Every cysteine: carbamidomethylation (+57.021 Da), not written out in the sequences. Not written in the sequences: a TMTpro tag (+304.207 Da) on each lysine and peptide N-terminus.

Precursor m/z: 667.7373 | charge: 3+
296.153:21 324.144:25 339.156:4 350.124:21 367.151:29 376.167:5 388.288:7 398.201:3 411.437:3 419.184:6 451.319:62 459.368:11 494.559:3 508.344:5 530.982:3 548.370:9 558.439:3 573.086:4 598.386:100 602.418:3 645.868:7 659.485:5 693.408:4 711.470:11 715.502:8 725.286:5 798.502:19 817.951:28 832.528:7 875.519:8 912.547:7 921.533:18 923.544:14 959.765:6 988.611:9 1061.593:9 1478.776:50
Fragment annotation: 451.319 [y1], 598.386 [y2], 711.470 [y3], 798.502 [y4], 912.547 [y5], 875.519 [b5], 988.611 [b6], 645.868 [b9++], 693.408 [b10-H2O++]
Leading candidate: RVSVELTNSLFK
Match confidence: firm, 99%
Mods: only the fixed ones; Calculated mass: 2000.1916 Da; Precursor error: -0.7 ppm; Intensity explained: 42%; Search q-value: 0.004; From protein: Junction plakoglobin (JUP, P14923); Location: 663-674; Species: Homo sapiens; Neutral mass: 2000.190 Da

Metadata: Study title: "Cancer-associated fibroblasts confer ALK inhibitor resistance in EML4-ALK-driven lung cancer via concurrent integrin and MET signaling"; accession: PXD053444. Organism of origin: Homo sapiens. The study asks how cancer-associated fibroblasts make EML4-ALK-driven non-small cell lung cancer cells resistant to ALK kinase inhibitors. Cell-type-specific labelling with amino acid precursors (CTAP) was combined with TMTpro 16-plex expression proteomics to compare cancer cells in monoculture and in coculture with fibroblasts, treated with vehicle (DMSO) or an ALK inhibitor, with 4 replicates each. All runs here are high-pH fractions of one multiplexed pool. Recorded for this sample: run type: fraction series; extract: whole proteome (no phospho-enrichment); tmt channels: vehicle (DMSO) or ALK inhibitor (AL1), monoculture or coculture with fibroblasts, 4 replicates each; fraction: 01. Enzyme: trypsin. The instrument in this experiment was Q Exactive.